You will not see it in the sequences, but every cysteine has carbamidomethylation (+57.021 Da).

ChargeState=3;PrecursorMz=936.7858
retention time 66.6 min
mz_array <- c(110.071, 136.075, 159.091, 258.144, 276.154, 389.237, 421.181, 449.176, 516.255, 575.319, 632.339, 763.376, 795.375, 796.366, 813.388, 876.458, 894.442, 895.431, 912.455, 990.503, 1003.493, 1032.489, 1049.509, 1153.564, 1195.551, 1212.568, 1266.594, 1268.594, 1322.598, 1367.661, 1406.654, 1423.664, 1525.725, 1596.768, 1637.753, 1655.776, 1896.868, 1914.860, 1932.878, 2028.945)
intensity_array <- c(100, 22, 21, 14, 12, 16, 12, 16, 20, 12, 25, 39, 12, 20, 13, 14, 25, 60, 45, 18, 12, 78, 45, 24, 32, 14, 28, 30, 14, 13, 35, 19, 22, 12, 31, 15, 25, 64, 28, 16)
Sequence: QEAHFSLVHYAGTVDYNIMGWLEK (99%)
Modifications: none
Molecular formula: C129H186N32O37S
Theoretical neutral mass: 2807.3377 Da
Share of listed intensity explained: 94%
Protein's organism: Mus musculus
Precursor neutral mass: 2807.336 Da
Annotation:
110.071: imm H
136.075: imm Y
159.091: imm W
258.144: y(2)-H2O
276.154: y(2)
389.237: y(3)
449.176: b(4)-NH3
516.255: b(9)-H2O++
575.319: y(4)
632.339: y(5)
763.376: y(6)
795.375: b(7)-H2O
796.366: b(7)-NH3
813.388: b(7)
876.458: y(7)
894.442: b(8)-H2O
895.431: b(8)-NH3
912.455: b(8)
990.503: y(8)
1032.489: b(9)-NH3
1049.509: b(9)
1153.564: y(9)
1195.551: b(10)-NH3
1212.568: b(10)
1266.594: b(11)-NH3
1268.594: y(10)
1322.598: b(23)-H2O++
1367.661: y(11)
1423.664: b(13)-H2O
1525.725: y(13)
1596.768: y(14)
1637.753: b(15)-H2O
1655.776: b(15)
1896.868: y(16)
1914.860: b(17)-H2O
1932.878: b(17)
2028.945: b(18)-NH3

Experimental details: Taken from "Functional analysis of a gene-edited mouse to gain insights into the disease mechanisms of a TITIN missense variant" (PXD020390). Taxonomy: Mus musculus. Conditions of this sample: material: heart. The protease here was trypsin. Data acquired on Q Exactive.